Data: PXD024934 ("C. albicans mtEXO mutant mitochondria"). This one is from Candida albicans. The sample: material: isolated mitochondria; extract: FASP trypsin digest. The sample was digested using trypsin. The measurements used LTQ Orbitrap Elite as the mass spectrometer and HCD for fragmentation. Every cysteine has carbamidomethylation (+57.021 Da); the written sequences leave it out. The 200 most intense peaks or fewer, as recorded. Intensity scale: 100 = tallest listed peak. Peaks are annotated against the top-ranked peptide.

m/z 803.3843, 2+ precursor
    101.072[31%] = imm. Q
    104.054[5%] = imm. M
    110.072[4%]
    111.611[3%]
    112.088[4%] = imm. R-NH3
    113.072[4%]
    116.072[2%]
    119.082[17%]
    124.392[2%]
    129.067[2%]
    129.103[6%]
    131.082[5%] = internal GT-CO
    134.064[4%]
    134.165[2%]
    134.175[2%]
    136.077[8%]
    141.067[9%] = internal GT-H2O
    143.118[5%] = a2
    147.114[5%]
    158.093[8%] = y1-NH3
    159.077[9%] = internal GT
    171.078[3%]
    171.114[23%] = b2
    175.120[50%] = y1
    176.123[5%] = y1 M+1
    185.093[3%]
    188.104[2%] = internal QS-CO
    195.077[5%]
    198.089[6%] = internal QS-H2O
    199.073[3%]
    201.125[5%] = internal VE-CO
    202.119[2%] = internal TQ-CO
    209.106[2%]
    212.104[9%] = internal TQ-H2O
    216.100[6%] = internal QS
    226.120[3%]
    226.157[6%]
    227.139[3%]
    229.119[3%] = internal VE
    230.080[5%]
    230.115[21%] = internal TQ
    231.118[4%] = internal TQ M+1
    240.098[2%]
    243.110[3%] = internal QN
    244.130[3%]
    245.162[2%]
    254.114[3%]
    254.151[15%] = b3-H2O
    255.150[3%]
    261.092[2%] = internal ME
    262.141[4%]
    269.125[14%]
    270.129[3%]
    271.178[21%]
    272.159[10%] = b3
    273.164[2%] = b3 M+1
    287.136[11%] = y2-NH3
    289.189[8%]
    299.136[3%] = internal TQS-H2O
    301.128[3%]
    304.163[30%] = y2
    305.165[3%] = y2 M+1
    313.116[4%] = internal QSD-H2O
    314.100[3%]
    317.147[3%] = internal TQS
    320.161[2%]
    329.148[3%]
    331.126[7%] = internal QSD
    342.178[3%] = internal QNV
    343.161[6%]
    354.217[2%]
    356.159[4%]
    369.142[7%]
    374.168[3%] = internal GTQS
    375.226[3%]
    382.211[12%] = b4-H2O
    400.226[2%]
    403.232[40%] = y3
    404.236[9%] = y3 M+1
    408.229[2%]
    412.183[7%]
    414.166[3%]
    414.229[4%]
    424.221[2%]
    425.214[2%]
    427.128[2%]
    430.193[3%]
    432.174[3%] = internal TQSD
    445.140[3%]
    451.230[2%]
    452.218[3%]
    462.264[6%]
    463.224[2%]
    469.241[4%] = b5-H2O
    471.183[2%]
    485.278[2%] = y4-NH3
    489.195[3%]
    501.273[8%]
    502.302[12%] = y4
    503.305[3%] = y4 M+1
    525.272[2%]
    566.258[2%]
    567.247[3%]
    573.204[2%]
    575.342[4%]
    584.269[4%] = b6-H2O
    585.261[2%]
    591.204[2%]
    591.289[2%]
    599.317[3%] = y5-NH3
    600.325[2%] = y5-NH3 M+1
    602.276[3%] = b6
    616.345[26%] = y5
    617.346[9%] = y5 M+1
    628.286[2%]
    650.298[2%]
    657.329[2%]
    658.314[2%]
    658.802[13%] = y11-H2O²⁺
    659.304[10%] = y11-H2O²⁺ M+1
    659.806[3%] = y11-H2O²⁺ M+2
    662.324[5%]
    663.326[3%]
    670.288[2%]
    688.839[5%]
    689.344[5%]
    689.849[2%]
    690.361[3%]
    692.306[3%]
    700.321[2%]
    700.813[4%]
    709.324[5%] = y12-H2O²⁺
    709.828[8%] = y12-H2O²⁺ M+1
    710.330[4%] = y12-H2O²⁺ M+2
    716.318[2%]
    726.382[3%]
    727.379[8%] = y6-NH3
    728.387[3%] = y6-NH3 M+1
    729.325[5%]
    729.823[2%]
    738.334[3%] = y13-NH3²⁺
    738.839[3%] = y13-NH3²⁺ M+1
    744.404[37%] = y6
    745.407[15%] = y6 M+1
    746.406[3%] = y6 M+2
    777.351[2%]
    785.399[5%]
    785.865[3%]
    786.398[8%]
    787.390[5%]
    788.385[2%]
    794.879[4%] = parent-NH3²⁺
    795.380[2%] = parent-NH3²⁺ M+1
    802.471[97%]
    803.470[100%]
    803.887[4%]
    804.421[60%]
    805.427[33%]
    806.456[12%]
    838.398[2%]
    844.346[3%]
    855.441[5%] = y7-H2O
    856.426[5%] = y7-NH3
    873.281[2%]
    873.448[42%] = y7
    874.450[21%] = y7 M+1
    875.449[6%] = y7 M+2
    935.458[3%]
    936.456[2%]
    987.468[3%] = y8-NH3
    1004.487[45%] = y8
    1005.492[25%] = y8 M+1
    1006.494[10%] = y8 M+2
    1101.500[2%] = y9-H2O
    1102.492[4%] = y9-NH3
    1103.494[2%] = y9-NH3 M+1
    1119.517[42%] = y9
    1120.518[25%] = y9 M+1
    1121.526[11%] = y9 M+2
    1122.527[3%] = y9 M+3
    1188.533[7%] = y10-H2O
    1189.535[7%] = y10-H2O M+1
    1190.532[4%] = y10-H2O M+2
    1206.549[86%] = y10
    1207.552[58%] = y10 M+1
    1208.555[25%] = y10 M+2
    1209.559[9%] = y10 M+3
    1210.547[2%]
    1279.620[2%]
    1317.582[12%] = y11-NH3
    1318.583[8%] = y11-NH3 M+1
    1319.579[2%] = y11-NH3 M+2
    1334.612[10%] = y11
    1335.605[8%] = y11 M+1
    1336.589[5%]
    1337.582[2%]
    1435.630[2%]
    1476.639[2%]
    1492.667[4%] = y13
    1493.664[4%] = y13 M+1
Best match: LGTQSDMEQNVVER
How sure: very high, 99%
Elemental formula: C64H108N20O26S
Calculated mass: 1604.7464 Da
Error: +4.7 ppm
Explained intensity: 61%
Backbone bonds with an ion: 13 of 13
Protein: Lon protease homolog, mitochondrial (PIM1, Q5A6N1)
Position in protein: 472-485
Taxon: Candida albicans
Neutral mass: 1604.754 Da